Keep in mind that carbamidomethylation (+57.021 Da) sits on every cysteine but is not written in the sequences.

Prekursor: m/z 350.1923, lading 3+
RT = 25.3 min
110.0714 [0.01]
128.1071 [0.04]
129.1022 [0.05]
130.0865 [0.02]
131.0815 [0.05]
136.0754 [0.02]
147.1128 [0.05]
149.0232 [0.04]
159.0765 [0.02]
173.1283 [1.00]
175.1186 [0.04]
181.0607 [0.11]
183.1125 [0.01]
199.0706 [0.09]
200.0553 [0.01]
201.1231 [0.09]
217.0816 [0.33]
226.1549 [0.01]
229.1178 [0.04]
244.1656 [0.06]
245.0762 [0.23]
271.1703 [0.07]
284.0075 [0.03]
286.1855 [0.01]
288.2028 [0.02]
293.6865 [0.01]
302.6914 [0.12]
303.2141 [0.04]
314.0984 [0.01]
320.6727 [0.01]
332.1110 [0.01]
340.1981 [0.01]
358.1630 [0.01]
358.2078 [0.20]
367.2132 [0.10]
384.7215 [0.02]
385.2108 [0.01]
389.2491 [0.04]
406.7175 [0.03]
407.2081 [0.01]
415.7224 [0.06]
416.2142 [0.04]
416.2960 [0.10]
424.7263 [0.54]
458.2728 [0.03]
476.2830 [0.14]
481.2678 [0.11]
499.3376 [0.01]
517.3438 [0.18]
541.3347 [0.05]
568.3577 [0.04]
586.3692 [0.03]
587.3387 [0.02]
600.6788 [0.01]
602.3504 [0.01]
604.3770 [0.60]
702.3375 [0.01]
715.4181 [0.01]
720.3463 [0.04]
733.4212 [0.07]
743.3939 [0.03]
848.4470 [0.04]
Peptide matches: {"SLDESTLRK": 0.99}
PTMs: none
Molecular formula: C43H77N13O17
Theoretical neutral mass: 1047.5560 Da
Precursor error: -0.9 ppm
Share of listed intensity explained: 81%
Cleavages seen: 8 of 8
Organism: Homo sapiens
Order not shown by the fragments: none
Annotation:
173.1283 → a2
604.3770 → y5
424.7263 → y7++
217.0816 → internal-ES
245.0762 → internal-DE
358.2078 → y6-H2O++
517.3438 → y4
302.6914 → y5++
481.2678 → y8++
367.2132 → y6++
416.2960 → y3
199.0706 → internal-ES-H2O
201.1231 → b2
733.4212 → y6
415.7224 → y7-H2O++
129.1022 → y1-H2O
147.1128 → y1
848.4470 → y7
303.2141 → y2
416.2142 → y7-NH3++
229.1178 → internal-LD
586.3692 → y5-H2O
458.2728 → internal-STLR
130.0865 → y1-NH3
314.0984 → internal-DES-H2O
332.1110 → internal-DES
293.6865 → y5-H2O++
358.1630 → internal-LDE
286.1855 → y2-NH3
183.1125 → b2-H2O
499.3376 → y4-H2O

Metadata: The sample under study is from Homo sapiens. Digestion protease: trypsin. Fragmentation method: HCD.